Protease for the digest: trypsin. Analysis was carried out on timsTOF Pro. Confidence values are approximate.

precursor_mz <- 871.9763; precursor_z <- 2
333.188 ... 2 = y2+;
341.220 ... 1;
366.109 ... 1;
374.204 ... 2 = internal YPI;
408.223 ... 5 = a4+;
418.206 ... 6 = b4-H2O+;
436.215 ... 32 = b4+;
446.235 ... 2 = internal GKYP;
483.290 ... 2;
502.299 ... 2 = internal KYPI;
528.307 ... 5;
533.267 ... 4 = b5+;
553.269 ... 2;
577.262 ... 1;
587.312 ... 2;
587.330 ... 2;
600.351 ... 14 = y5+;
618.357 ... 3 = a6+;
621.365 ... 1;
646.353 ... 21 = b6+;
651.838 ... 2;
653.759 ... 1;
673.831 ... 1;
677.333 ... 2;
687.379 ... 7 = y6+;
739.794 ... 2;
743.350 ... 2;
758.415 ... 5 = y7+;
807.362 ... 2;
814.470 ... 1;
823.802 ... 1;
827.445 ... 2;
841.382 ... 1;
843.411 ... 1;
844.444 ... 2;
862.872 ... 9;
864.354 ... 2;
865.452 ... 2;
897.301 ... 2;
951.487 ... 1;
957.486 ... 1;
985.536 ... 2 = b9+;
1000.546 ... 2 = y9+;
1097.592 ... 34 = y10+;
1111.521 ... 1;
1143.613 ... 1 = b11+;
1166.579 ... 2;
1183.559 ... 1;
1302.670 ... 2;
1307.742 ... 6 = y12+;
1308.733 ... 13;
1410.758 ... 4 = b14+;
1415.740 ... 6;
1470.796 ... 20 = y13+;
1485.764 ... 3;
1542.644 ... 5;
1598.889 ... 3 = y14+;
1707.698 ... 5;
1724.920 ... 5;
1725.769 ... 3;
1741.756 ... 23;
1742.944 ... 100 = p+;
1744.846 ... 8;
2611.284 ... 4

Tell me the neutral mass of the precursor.
Evaluating 2 × (m/z − 1.00728) gives 1741.938 Da.

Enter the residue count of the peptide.
Length: 16 residues.

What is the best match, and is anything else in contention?
SGKYPIPEIASPGIWK
Estimated probability: 0.99

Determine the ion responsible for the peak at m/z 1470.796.
It is y13+ at m/z 1470.796: the last 13 residues (YPIPEIASPGIWK), charge 1+.

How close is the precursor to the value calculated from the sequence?
m/z calculated: 871.9774. Resulting error: -1.3 ppm.